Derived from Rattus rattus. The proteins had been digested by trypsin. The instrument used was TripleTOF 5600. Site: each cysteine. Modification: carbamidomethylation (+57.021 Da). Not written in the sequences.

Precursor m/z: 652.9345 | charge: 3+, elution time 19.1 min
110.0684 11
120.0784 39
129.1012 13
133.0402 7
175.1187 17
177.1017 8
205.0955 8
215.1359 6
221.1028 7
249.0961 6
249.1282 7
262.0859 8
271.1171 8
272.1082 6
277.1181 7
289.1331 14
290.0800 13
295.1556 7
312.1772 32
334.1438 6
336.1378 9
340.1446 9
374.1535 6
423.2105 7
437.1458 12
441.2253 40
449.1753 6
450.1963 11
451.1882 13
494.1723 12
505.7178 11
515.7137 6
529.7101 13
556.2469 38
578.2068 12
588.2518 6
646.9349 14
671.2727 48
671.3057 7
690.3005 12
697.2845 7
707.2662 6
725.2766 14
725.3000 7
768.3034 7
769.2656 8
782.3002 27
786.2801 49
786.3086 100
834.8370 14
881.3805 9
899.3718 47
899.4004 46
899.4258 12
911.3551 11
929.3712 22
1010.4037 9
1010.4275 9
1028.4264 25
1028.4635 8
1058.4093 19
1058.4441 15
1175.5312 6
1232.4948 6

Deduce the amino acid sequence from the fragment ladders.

For the precursor at m/z 652.9345 in charge state 3+, the neutral mass is 1955.782 Da.

y ladder, starting at 19.018 for water plus a proton, read from the C-terminus:
y1 175.1187: +156.1009 = R
y2 312.1772: +137.0585 = H
y3 441.2253: +129.0481 = E
y4 556.2469: +115.0216 = D
y5 671.2727: +115.0258 = D
y6 786.3086: +115.0359 = D
y8 1028.4264: +242.1178 = tentatively E + L/I, or N + Q, order unknown
MH+ exceeds the last y ion by 928.36, corresponding to an unassigned stretch

b fragments, read from the N-terminus, starting with one proton (1.007):
b2 289.1331: +288.1258 = tentatively C(+57.02) + K, order unknown
b4 578.2068: +289.0737 = tentatively C(+57.02) + E, order unknown
b5 725.2766: +147.0698 = F
b6 782.3002: +57.0236 = G
b7 929.3712: +147.0710 = F
b8 1058.4093: +129.0381 = E

Across the two ladders, b 1058.4093 to the complement of y 786.3086: 113.08 = L/I

Combined: (288.1258 Da)(289.0737 Da)FGFELDDDEHR. These steps give only the mass of each gap. Any L could be I.

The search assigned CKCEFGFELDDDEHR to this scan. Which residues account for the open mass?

C(cam)K weighs 288.126, for the gap of 288.1258.
C(cam)E weighs 289.073, for the gap of 289.0737.
Whole peptide: calculated 1955.778 Da, measured 1955.782.

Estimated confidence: 0.99
Marked peaks: 786.3086 y6 | 671.2727 y5 | 899.3718 y7 | 441.2253 y3 | 120.0784 immonium F | 556.2469 y4 | 312.1772 y2 | 782.3002 b6 | 1028.4264 y8 | 929.3712 b7 | 1058.4093 b8 | 175.1187 y1 | 646.9349 parent-H2O+++ | 725.2766 b5 | 289.1331 b2 | 834.8370 y13++ | 290.0800 int CE | 529.7101 b8++ | 437.1458 int CEF | 578.2068 b4 | 690.3005 y11++ | 494.1723 int CEFG | 911.3551 b7-H2O | 110.0684 immonium H | 450.1963 y7++ | 505.7178 y8-H2O++ | 881.3805 y7-H2O | 1010.4275 y8-H2O | 336.1378 y5++ | 177.1017 int FG-CO | 205.0955 int FG | 271.1171 b2-H2O | 262.0859 int CE-CO | 769.2656 y6-NH3 | 768.3034 y6-H2O | 277.1181 int EF | 423.2105 y3-H2O | 295.1556 y2-NH3 | 697.2845 a5 | 588.2518 y9++ | 272.1082 b2-NH3 | 1232.4948 y10 | 707.2662 b5-H2O